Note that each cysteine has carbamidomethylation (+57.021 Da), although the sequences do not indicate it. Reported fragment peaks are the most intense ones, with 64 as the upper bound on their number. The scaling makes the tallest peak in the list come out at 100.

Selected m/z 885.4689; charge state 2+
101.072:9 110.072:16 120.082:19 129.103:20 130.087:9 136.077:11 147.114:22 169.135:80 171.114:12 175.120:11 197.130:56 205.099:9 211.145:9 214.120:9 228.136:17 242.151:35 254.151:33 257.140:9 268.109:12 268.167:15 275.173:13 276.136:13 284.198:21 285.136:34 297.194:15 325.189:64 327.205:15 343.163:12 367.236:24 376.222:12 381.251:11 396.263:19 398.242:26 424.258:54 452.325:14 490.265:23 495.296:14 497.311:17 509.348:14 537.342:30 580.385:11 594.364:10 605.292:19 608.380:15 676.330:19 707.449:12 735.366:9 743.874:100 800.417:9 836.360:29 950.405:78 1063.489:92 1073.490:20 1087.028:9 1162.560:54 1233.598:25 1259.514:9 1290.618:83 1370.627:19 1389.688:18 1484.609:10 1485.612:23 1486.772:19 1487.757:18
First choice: LGLPVGAVINCADNTGAK - 99%
Mods: only the fixed ones | Chemical formula: C75H128N22O25S | Intensity explained: 73% | Bonds covered: 15 of 17
Ion assignments: 129.103 y_1-H2O, 130.087 y_1-NH3, 147.114 y_1, 169.135 internal PV-CO, 171.114 b_2, 197.130 internal PV, 211.145 internal LP, 228.136 internal IN, 254.151 internal PVG, 268.167 internal GLP, 275.173 y_3, 284.198 b_3, 325.189 internal PVGA, 327.205 internal VIN, 367.236 internal GLPV, 376.222 y_4, 381.251 b_4, 398.242 internal AVIN, 424.258 internal PVGAV, 490.265 y_5, 509.348 a_6, 537.342 b_6, 580.385 a_7, 605.292 y_6, 608.380 b_7, 676.330 y_7, 707.449 b_8, 735.366 y_15-NH3(2+), 743.874 y_15(2+), 800.417 y_16(2+), 836.360 y_8, 950.405 y_9, 1063.489 y_10, 1162.560 y_11, 1233.598 y_12, 1290.618 y_13, 1389.688 y_14

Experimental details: Biological source: Homo sapiens. Conditions of this sample: material: kidney tissue; method: LC-MS/MS, Q Exactive HF. Fragmentation by HCD.